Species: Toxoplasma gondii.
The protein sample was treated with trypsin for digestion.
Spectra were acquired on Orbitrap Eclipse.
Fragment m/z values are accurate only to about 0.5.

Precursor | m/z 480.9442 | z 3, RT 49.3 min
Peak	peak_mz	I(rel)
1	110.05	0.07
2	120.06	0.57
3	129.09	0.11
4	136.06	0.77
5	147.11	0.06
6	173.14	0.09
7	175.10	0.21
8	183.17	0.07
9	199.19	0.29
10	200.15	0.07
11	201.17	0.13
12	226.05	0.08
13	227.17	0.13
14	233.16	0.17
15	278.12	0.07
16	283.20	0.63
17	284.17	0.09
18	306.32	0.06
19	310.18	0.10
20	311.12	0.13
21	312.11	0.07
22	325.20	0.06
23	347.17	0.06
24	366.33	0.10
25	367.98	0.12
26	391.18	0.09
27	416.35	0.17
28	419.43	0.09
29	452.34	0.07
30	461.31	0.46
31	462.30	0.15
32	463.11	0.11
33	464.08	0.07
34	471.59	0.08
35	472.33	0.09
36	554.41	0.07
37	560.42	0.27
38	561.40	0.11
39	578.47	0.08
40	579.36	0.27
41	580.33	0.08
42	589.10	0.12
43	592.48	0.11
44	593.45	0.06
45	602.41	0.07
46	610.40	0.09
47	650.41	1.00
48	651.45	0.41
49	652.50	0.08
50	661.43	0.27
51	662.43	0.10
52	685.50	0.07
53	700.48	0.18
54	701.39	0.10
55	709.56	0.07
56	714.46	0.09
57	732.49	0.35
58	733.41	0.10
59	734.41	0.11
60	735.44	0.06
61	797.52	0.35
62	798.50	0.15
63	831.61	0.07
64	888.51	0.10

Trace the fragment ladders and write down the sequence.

The precursor is at m/z 480.9442, its charge is 3+, and its neutral mass is 1439.811 Da.

y series read C-terminus first; origin at water plus a proton (19.018):
y1 175.10: +156.08 = R
y3 347.17: +172.07 = a gap that may be A + T, or D + G (this step gives no order)
y4 461.31: +114.14 = N
y5 560.42: +99.11 = V
y6 661.43: +101.01 = T
y7 732.49: +71.06 = A
y8 831.61: +99.12 = V
y9 888.51: +56.90 = G
From the final y ion to the whole peptide (MH+): 552.31 = a gap, left open

Take a proton (1.007) as the start and read the b series from the N-terminus:
b2 227.17: +226.16 = a gap that may be E + P, or L/I + L/I (this step gives no order)
b 610.40: +383.23 = a gap, left open
b 709.56: +99.16 = V

The complement of y 888.51 lies 326.15 from b 227.17: maybe Y + Y

Sequence with mass gaps: {226.16}{326.15}GVATVN{172.07}R.

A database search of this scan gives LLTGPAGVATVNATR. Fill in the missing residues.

- LL: calculated 226.168, observed 226.16
- TGPA: calculated 326.159, observed 326.15
- AT: calculated 172.085, observed 172.07
The whole peptide comes to 1439.810 Da, against 1439.811 measured.

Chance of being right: 0.99
Peak assignments: 461.31: y4; 732.49: y7; 199.19: a2; 661.43: y6; 560.42: y5; 175.10: y1; 416.35: y8++; 462.30: y4 M+1; 227.17: b2; 561.40: y5 M+1; 662.43: y6 M+1; 888.51: y9; 733.41: y7 M+1; 310.18: b3-H2O; 714.46: y7-H2O; 610.40: b7; 709.56: b8; 831.61: y8; 347.17: y3